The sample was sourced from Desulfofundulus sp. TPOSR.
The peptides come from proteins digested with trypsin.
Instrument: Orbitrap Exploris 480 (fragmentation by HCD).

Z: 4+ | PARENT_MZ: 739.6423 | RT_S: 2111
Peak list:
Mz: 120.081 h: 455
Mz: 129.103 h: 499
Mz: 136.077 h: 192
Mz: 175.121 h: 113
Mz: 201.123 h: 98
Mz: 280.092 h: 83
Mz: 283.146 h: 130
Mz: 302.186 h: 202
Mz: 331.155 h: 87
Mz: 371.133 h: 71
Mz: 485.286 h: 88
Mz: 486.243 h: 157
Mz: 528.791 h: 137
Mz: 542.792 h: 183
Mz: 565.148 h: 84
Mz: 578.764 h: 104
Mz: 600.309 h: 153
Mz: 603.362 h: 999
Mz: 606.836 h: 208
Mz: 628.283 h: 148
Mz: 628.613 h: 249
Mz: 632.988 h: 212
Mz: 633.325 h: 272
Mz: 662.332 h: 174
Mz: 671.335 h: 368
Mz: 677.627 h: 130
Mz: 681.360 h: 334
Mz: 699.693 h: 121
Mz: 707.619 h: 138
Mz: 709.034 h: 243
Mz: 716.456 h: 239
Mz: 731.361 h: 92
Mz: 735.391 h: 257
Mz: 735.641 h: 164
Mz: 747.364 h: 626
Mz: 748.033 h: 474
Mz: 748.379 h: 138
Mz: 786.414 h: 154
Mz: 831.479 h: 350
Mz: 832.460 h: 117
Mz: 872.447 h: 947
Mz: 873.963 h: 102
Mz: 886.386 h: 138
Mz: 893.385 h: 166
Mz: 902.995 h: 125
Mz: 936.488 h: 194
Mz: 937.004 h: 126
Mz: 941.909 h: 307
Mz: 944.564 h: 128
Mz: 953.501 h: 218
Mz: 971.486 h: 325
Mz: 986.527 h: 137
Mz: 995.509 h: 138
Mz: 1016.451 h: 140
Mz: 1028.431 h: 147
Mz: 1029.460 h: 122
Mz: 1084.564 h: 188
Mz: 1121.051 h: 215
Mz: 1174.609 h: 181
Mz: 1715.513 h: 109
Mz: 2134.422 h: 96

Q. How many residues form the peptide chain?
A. Peptide length = 25 residues.

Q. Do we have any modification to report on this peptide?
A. Modifications to report: none.

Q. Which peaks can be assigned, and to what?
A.
m/z 120.081: imm. F
m/z 175.121: y1
m/z 302.186: y5^2
m/z 485.286: b4
m/z 486.243: b8^2
m/z 542.792: b9^2
m/z 600.309: b5
m/z 603.362: y5
m/z 606.836: b10^2
m/z 632.988: b16^3
m/z 633.325: b16^3 M+1
m/z 671.335: b17^3
m/z 709.034: b18^3
m/z 716.456: y6
m/z 735.391: precursor-NH3^4
m/z 735.641: precursor-NH3^4 M+1
m/z 747.364: b19^3
m/z 831.479: y7
m/z 872.447: y15^2
m/z 936.488: y16^2
m/z 944.564: y8
m/z 971.486: b8
m/z 1084.564: b9
m/z 1174.609: y10

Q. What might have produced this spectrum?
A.
  ERAKDELEIKPFTSHDDLDIPAFLR - 99%

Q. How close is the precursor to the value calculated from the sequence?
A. Error in ppm: +8.9 (calculated m/z 739.6357).

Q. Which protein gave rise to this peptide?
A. Cell division protein FtsZ (ftsZ, A0A1M6CE60, Desulfofundulus thermosubterraneus), residues 323 to 347.

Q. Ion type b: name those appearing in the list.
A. b4, b5, b8, b9, b10, b16, b17, b18 and b19.

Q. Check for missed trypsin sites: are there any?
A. n = 2; after R2 and K4.